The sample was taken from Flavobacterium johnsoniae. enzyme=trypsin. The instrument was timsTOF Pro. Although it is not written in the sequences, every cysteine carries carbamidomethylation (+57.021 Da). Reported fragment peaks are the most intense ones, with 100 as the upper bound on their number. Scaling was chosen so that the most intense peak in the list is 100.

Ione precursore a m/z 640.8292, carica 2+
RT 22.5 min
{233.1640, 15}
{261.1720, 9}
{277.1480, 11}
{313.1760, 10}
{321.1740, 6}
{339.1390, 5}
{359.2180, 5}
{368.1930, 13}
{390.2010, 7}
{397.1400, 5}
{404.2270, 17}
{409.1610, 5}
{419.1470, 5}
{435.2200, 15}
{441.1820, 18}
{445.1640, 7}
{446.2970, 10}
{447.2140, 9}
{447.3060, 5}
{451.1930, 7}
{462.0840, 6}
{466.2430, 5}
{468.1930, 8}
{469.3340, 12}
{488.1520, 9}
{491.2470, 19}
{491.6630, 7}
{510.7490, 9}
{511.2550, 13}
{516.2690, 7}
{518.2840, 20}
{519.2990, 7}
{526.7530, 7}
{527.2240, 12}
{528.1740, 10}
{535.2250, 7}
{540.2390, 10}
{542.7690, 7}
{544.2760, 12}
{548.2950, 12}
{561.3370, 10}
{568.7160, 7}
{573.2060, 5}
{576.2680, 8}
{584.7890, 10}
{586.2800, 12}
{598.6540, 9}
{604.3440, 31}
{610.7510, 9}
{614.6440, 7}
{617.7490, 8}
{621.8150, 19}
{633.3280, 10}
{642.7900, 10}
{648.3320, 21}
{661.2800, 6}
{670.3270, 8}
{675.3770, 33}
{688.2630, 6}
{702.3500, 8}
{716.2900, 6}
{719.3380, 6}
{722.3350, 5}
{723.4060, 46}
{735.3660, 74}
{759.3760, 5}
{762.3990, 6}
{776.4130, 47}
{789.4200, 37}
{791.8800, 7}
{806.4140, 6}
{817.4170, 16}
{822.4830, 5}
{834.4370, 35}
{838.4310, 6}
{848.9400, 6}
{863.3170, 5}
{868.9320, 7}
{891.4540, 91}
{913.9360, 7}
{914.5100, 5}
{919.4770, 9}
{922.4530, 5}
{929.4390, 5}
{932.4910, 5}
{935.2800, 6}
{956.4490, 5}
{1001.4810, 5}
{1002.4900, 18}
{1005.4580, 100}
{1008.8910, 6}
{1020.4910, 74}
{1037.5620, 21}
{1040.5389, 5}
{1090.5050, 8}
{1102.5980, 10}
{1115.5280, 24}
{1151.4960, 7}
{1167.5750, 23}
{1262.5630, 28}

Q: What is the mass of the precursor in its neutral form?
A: With 1.00728 as the proton mass, (m/z − 1.00728) × 2 = 1279.644 Da.

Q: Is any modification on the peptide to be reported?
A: No modifications to list.

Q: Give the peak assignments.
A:
y6	648.3320
y7	735.3660
y8	834.4370
y9	891.4540
y10	1020.4910
y10^2	510.7490
y11	1167.5750
b3	390.2010
b6	633.3280
y5-17	544.2760
y8-17	817.4170
y10-18	1002.4900
b7-18	702.3500
a2	233.1640

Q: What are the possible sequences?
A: LFEGVSSQTGQK [almost certain]
Likely interfering peptide: YISENALSTQR, charge 2, m/z 641.32; its peaks: y3 404.2270, y5 604.3440, y6 675.3770, y7 789.4200